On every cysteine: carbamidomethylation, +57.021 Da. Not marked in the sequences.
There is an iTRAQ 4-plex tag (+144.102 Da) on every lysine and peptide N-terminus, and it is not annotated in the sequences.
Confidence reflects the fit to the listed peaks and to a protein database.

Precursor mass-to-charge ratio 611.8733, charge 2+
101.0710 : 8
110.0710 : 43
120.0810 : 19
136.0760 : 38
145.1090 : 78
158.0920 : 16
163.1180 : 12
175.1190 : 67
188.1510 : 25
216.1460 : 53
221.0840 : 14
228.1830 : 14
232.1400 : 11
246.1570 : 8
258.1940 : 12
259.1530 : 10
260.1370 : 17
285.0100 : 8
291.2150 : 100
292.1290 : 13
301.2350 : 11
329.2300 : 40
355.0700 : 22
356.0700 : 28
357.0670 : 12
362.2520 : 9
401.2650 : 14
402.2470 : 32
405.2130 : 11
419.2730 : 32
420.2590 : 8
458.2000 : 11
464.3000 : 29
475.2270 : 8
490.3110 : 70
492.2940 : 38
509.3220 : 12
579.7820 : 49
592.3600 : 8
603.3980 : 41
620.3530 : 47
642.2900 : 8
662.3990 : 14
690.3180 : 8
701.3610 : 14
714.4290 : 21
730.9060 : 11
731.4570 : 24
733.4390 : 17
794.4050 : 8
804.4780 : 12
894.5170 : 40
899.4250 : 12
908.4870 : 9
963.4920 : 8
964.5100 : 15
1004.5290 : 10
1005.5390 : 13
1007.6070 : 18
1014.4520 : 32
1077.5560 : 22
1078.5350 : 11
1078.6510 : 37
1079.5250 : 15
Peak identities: 291.2150 y1 | 419.2730 y2 | 490.3110 y3 | 603.3980 y4 | 731.4570 y5 | 894.5170 y6 | 1007.6070 y7 | 216.1460 b1 | 329.2300 b2 | 492.2940 b3 | 620.3530 b4 | 733.4390 b5 | 804.4780 b6 | 401.2650 y2-H2O | 402.2470 y2-NH3 | 714.4290 y5-NH3 | 188.1510 a1 | 301.2350 a2 | 464.3000 a3 | 592.3600 a4 | 292.1290 int. YQ | 405.2130 int. LYQ | 101.0710 immonium Q | 136.0760 immonium Y | 145.1090 whole tag
What it could be:
#1 ALYQLAQK [firm, 99%]
Modifications: only the fixed ones
Chemical formula: C51[13C]6H95N13[15N]2O14
Theoretical neutral mass: 1221.7325 Da
Precursor mass error: -0.4 ppm
Matched intensity: 55%
Bonds covered: 7 of 7
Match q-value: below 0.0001

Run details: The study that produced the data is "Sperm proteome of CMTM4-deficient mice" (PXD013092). Species: Mus musculus. Experimental condition: material: sperm; itraq mix: Cmtm4 knockout and wild type. The sample was digested using trypsin. Instrument: Q Exactive.